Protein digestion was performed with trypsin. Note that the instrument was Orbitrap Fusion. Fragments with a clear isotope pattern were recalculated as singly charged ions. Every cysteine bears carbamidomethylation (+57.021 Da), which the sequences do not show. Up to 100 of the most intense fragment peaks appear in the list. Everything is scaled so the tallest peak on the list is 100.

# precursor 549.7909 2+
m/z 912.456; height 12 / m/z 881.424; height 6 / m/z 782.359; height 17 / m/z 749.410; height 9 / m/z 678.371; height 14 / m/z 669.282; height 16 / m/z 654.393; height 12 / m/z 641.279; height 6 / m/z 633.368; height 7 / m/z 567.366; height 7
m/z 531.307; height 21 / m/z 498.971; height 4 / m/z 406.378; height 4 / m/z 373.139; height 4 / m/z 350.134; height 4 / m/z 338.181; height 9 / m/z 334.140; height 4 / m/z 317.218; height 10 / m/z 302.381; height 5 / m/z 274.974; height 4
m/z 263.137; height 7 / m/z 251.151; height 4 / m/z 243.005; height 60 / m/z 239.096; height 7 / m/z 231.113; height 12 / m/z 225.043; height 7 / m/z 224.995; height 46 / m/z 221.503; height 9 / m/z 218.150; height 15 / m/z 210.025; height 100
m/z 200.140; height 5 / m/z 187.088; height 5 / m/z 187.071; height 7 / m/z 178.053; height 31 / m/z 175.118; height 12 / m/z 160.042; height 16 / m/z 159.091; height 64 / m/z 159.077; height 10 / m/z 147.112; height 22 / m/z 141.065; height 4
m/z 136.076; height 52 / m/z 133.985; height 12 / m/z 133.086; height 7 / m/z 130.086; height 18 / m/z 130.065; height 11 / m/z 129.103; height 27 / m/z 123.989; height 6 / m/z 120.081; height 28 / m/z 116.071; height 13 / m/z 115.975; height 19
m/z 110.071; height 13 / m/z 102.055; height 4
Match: [Gln->pyro-Glu]-QFWSHLVAK
Posterior probability: 99%
Mods: cyclisation to pyroglutamate on the N-terminus
Elemental formula: C54H75N13O12
Monoisotopic mass: 1097.5658 Da
Share of listed intensity explained: 35%
Order not fixed by the main ion series: Q1-W3
Annotated peaks: [(147.11, "y1"), (218.15, "y2"), (317.22, "y3"), (567.37, "y5"), (654.39, "y6"), (669.28, "b5"), (782.36, "b6"), (881.42, "b7"), (129.10, "y1-H2O"), (130.09, "y1-NH3"), (200.14, "y2-H2O"), (231.11, "a2"), (641.28, "a5"), (338.18, "SHL internal"), (110.07, "H immonium"), (120.08, "F immonium"), (159.09, "W immonium")]